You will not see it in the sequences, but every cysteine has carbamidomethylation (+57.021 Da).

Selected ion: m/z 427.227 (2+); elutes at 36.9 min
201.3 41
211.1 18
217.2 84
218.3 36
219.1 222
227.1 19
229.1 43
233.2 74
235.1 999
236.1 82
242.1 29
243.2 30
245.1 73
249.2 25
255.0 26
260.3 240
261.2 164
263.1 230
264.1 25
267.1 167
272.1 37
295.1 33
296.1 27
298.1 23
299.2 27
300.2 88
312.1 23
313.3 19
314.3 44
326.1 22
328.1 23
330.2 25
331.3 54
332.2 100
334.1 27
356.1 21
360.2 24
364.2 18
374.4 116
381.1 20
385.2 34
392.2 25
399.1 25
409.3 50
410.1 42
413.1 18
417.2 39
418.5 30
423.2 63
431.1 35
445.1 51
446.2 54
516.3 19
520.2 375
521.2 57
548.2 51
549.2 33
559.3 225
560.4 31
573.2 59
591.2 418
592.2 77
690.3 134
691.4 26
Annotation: 235.1 = a2; 243.2 = y2-NH3; 245.1 = b2-H2O; 260.3 = y2; 263.1 = b2; 334.1 = b3; 413.1 = b4-H2O; 423.2 = y3; 431.1 = b4; 520.2 = y4; 521.2 = y4 iso1; 591.2 = y5; 592.2 = y5 iso1
Candidates:
  DFAPYLK (95%)
Calculated mass: 852.4382 Da; Bond coverage: 4 of 6; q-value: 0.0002; Protein match: Segregation and condensation protein B (scpB, P35155); Neutral mass: 852.439 Da

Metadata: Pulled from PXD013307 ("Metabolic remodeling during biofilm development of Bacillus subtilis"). Source species: Bacillus subtilis subsp. subtilis NCIB 3610 = ATCC 6051 = DSM 10. The sample: strain: NCIB 3610; material: pellicle biofilm cells; time: 32 h. Peptides were produced with trypsin as the protease. Fragmentation technique: HCD. Fragment tolerance: 0.5 m/z.